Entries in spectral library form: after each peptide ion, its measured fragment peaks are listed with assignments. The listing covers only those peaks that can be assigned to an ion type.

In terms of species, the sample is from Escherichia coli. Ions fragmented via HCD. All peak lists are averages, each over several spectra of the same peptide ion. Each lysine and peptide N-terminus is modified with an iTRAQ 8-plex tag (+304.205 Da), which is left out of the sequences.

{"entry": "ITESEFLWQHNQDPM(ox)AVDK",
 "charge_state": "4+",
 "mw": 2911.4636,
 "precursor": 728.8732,
 "mz": [101.07,102.06,104.05,110.07,159.09,305.21,316.13,418.29,451.32,458.77,490.77,495.20,519.34,566.34,648.39,649.38,665.41,717.41,735.42,736.45,845.43,846.44,864.46,909.46,958.46,966.97,1011.53,1089.01,1124.62,1310.68,1438.75],
 "I": [17,24,8,45,46,33,13,47,90,8,16,24,7,100,15,7,26,7,9,28,9,10,40,7,13,49,35,6,29,8,7],
 "ann": ["imm Q","imm E","imm M","imm H","imm W","whole tag","int PM(ox)A","b(1)","y(1)","y(6)-CH4SO^2","y(6)^2","int HNQD","b(2)","y(2)","b(3)","b(3) isotope","y(3)","b(4)-H2O","b(4)","y(4)","b(11)^2","b(5)-H2O","b(5)","b(12)^2","b(13)-NH3^2","b(13)^2","b(6)","b(15)^2","b(7)","b(8)","b(9)"]}
Reliability: 0.99

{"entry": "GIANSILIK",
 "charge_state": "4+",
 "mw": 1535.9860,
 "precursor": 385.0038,
 "mz": [173.13,184.07,186.09,199.18,201.13,202.08,227.18,255.11,273.12,305.21,315.17,362.23,447.32,451.32,475.32,546.36,564.41,660.40,677.49,729.42,747.43],
 "I": [19,7,18,24,7,16,5,13,4,8,6,100,23,85,58,35,29,28,6,13,16],
 "ann": ["int SI-CO","int NS-H2O","int AN","int IL-CO","int SI","int NS","int IL","int ANS-H2O","int ANS","whole tag","int NSI","b(1)","a(2)","y(1)","b(2)","b(3)","y(2)","b(4)","y(3)","b(5)-H2O","b(5)"]}
Reliability: 0.99

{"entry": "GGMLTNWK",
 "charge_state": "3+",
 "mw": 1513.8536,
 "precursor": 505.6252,
 "mz": [104.05,159.09,305.21,310.69,362.23,391.26,419.26,451.32,499.95,522.30,550.30,635.39,637.40,663.38,734.41,746.42,751.44,764.43,835.46,878.47],
 "I": [32,93,27,10,21,6,77,100,4,40,91,10,22,25,8,11,8,5,6,13],
 "ann": ["imm M","imm W","whole tag","y(2)-NH3^2","b(1)","a(2)","b(2)","y(1)","p-NH3^3","a(3)","b(3)","a(4)","y(2)","b(4)","y(3)-NH3","b(5)-H2O","y(3)","b(5)","y(4)-NH3","b(6)"]}
Reliability: 0.99

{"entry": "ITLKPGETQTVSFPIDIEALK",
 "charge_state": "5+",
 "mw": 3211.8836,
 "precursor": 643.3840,
 "mz": [101.07,102.06,282.71,284.13,305.21,326.17,385.17,390.30,418.30,451.32,473.24,501.34,513.24,519.35,532.87,564.40,568.30,601.87,632.43,635.45,639.34,724.95,764.49,788.98,830.50,839.51,923.55,992.59,997.08,997.58],
 "I": [11,22,5,8,22,47,5,4,26,100,4,6,4,5,74,22,5,4,4,16,4,3,10,7,11,6,13,7,4,8],
 "ann": ["imm Q","imm E","y(2)^2","int PGE","whole tag","int PID","int PGET","a(1)","b(1)","y(1)","int FPID","b(2)-H2O","int PGETQ","b(2)","b(4)^2","y(2)","int PIDIE","y(8)^2","b(3)","y(3)","int PIDIEA","b(8)^2","y(4)","b(9)^2","b(10)-H2O^2","b(10)^2","b(12)-H2O^2","y(6)","b(13)-H2O^2","b(13)-NH3^2"]}
Reliability: 0.99

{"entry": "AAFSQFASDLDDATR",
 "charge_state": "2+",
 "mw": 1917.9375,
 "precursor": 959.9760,
 "mz": [101.07,158.09,175.12,259.14,276.17,305.21,347.20,348.25,376.25,419.29,447.29,462.23,566.36,577.26,594.35,595.36,663.38,681.39,690.35,809.44,892.40,928.51,951.47,956.51,963.44,1110.50,1238.57,1325.62,1472.66,1543.71,1572.74],
 "I": [11,12,41,8,3,30,59,11,100,12,47,49,13,4,13,3,4,5,32,12,9,4,5,4,11,10,5,15,16,20,4],
 "ann": ["imm Q","y(1)-NH3","y(1)","y(2)-NH3","y(2)","whole tag","y(3)","a(1)","b(1)","a(2)","b(2)","y(4)","a(3)","y(5)","b(3)","b(3) isotope","b(4)-H2O","b(4)","y(6)","b(5)","y(8)","a(6)","p-NH3^2","b(6)","y(9)","y(10)","y(11)","y(12)","y(13)","y(14)","b(12)"]}
Reliability: 0.99

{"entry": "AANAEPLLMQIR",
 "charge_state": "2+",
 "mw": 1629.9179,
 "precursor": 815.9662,
 "mz": [101.07,102.06,104.05,158.09,175.12,183.15,211.15,260.11,271.18,288.21,305.21,324.23,348.25,373.19,376.25,416.27,419.30,447.29,533.33,547.31,561.33,583.33,604.37,632.37,761.41,807.45,870.53,971.55,999.57,1070.61,1184.65,1255.69],
 "I": [7,6,13,13,54,12,15,7,7,6,28,14,9,5,100,6,8,23,6,9,26,10,3,16,34,12,66,10,14,15,23,50],
 "ann": ["imm Q","imm E","imm M","y(1)-NH3","y(1)","int PL-CO","int PL","int MQ","y(2)-NH3","y(2)","whole tag","int PLL","a(1)","int LMQ","b(1)","y(3)","a(2)","b(2)","a(3)","y(4)","b(3)","int PLLMQ","a(4)","b(4)","b(5)","p-NH3^2","y(7)","b(7)","y(8)","y(9)","y(10)","y(11)"]}
Reliability: 0.99